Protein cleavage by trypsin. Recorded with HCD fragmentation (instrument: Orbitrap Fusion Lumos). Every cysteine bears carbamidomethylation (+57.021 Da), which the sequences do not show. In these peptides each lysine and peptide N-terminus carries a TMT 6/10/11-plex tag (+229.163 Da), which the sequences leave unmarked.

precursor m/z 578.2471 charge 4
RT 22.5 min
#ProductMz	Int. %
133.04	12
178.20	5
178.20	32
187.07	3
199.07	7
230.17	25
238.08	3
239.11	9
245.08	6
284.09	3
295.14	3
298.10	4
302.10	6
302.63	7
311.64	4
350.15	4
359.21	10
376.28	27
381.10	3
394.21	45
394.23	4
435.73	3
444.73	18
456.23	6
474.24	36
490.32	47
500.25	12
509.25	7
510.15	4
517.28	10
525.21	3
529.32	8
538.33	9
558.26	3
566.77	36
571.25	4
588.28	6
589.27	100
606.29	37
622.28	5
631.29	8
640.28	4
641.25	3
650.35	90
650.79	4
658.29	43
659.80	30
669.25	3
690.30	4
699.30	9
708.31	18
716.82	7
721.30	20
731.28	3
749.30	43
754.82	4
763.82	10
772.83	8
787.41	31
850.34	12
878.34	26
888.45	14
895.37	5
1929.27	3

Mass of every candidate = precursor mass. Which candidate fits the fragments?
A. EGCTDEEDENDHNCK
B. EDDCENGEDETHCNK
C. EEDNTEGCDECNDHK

(B)

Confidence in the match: confident, 99%
Fragment annotation: 133.04 [imm(C(cam))], 187.07 [int. GE], 230.17 [tag ion], 239.11 [int. TH], 245.08 [int. ED], 284.09 [int. GED-18], 298.10 [int. HC], 302.10 [int. GED], 359.21 [b1], 376.28 [y1], 394.21 [y4(2+)], 435.73 [y5-18(2+)], 444.73 [y5(2+)], 456.23 [b2-18], 474.24 [b2], 490.32 [y2], 500.25 [y6-18(2+)], 509.25 [y6(2+)], 558.26 [y7-17(2+)], 566.77 [y7(2+)], 571.25 [b3-18], 589.27 [b3], 622.28 [y8-18(2+)], 631.29 [y8(2+)], 650.35 [y3], 650.79 [y9-18(2+)], 659.80 [y9(2+)], 708.31 [y10-17(2+)], 716.82 [y10(2+)], 721.30 [a4], 731.28 [b4-18], 749.30 [b4], 772.83 [y11-17(2+)], 787.41 [y4], 850.34 [a5], 878.34 [b5], 888.45 [y5]